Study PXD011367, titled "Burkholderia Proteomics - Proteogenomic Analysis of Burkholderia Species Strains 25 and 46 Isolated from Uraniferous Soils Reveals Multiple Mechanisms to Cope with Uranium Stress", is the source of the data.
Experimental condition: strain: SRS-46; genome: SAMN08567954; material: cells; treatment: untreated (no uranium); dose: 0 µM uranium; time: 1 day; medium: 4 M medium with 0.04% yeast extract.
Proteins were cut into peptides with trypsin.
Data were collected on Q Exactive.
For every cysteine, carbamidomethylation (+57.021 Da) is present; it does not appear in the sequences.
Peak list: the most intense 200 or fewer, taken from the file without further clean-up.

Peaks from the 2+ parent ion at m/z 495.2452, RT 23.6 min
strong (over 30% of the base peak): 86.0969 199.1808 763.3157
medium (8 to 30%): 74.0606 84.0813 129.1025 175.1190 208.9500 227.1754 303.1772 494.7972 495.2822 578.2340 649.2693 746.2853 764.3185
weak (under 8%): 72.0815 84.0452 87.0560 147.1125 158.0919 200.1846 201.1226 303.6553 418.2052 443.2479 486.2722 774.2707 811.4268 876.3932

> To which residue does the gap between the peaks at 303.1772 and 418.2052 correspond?
The observed gap, 115.0280, agrees with the residue mass of aspartate (D), 115.0269.

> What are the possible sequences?
LINACDAGR - 0.99

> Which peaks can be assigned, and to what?
86.0969 = immonium L/I; 87.0560 = immonium N; 158.0919 = y1-NH3; 175.1190 = y1; 199.1808 = a2; 200.1846 = a2 iso1; 227.1754 = b2; 303.1772 = y3; 418.2052 = y4; 578.2340 = y5; 649.2693 = y6; 746.2853 = y7-NH3; 763.3157 = y7; 764.3185 = y7 iso1; 876.3932 = y8

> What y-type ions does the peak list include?
y1, y3, y4, y5, y6, y7 and y8.

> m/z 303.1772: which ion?
Peak m/z 303.1772 -> y3: the last 3 residues (AGR), charge 1+.

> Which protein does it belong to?
DNA topoisomerase (C5615_00290, A0A2S8J519, Burkholderia cepacia), residues 100 to 108 (shared; other genes: 18).

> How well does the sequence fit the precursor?
Since the calculated m/z is 495.2453, the error works out to -0.2 ppm.